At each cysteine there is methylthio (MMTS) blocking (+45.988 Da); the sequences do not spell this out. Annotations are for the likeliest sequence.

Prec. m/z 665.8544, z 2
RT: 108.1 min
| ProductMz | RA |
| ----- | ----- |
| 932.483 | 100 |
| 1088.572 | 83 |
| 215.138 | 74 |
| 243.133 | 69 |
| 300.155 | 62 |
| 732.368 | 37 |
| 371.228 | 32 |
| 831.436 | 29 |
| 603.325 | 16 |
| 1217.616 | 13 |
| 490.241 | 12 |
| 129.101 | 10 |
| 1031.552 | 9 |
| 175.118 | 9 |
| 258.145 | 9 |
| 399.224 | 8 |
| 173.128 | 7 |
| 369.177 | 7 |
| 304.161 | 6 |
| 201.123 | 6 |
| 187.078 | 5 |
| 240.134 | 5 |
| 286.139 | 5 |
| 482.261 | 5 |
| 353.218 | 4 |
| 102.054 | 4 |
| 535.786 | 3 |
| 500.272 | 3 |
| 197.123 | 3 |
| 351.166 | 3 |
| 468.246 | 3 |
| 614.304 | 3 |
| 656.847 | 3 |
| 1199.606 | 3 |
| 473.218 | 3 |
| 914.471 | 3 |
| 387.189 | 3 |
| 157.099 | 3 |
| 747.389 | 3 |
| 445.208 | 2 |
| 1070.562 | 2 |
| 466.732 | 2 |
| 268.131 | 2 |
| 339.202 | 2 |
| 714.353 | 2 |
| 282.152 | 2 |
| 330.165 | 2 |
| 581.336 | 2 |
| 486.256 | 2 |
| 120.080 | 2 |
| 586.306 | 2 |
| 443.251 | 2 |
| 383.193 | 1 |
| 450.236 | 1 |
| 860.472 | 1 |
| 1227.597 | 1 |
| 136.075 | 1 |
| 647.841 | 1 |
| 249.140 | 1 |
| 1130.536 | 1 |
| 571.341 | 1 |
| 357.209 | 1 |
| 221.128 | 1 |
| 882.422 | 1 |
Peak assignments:
102.05,E immonium
173.13,int VT-CO
175.12,y1
201.12,int VT
215.14,a2
240.13,int GVT-H2O
243.13,b2
258.15,int GVT
268.13,int EGV-H2O
286.14,int EGV
300.16,b3
304.16,y2
330.17,int TVE
371.23,a4
387.19,int EGVT
399.22,b4
443.25,int TVEL
473.22,y3-NH3
482.26,b5-H2O
490.24,y3
500.27,b5
535.79,y9-H2O++
603.33,y4
656.85,precursor-H2O++
714.35,y5-H2O
732.37,y5
831.44,y6
914.47,y7-H2O
932.48,y7
1031.55,y8
1070.56,y9-H2O
1088.57,y9
1199.61,y10-H2O
1217.62,y10
Peptide: LEGVTVELWER
Chance of being right: 0.99
Modified residues: none
Monoisotopic mass: 1329.6929 Da
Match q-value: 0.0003
Protein match: Transthyretin-related-1 (ttr-1, G3C8V9)
Residues: 35-45
Organism: Heligmosomoides polygyrus
Order taken from the database: none

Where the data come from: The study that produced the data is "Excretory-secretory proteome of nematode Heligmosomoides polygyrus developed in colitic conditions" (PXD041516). Material from Heligmosomoides polygyrus bakeri was analysed. Sample conditions: material: excretory-secretory products; time: L4 stage (6 days post infection). Digest: trypsin. For these measurements the instrument was LTQ Orbitrap Elite.